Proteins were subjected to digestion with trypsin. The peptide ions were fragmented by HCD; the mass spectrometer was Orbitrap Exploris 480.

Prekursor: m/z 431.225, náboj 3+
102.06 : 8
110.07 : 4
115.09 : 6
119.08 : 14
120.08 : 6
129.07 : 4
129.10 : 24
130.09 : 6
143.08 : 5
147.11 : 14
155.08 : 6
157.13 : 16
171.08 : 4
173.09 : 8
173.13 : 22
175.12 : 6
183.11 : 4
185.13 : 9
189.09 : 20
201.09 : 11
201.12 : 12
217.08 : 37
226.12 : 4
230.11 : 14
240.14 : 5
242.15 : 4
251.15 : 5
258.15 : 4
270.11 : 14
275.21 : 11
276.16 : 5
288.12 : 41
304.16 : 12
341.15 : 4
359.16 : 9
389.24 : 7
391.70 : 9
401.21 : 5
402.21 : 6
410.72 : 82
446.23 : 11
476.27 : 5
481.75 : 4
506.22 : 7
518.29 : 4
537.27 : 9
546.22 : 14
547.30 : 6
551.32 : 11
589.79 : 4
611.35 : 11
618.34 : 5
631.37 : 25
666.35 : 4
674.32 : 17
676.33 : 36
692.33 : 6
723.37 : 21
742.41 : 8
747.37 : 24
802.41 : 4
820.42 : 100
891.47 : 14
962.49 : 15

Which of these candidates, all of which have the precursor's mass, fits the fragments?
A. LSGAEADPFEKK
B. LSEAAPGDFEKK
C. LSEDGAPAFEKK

LSEAAPGDFEKK, listed as B.

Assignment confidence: 0.99
Peak assignments: 102.06 imm(E), 115.09 AA-28 internal, 120.08 imm(F), 129.10 y1-18, 130.09 y1-17, 143.08 AA internal, 147.11 y1, 155.08 PG internal, 173.09 EA-28 internal, 173.13 a2, 183.11 b2-18, 189.09 SE-28 internal, 201.09 EA internal, 201.12 b2, 217.08 SE internal, 226.12 APG internal, 240.14 AAP internal, 258.15 EK internal, 270.11 PGD internal, 275.21 y2, 288.12 SEA internal, 341.15 APGD internal, 359.16 SEAA internal, 401.21 b4, 410.72 y7(2+), 446.23 y8(2+), 481.75 y9(2+), 537.27 y10-18(2+), 551.32 y4, 589.79 y11(2+), 666.35 y5, 674.32 PGDFEK internal, 723.37 y6, 802.41 y7-18, 820.42 y7, 891.47 y8, 962.49 y9
Likely interfering peptide: IAGLSDER [z=2] - 175.12 y1, 185.13 b2, 242.15 b3, 304.16 y2, 506.22 y4, 676.33 y6, 747.37 y7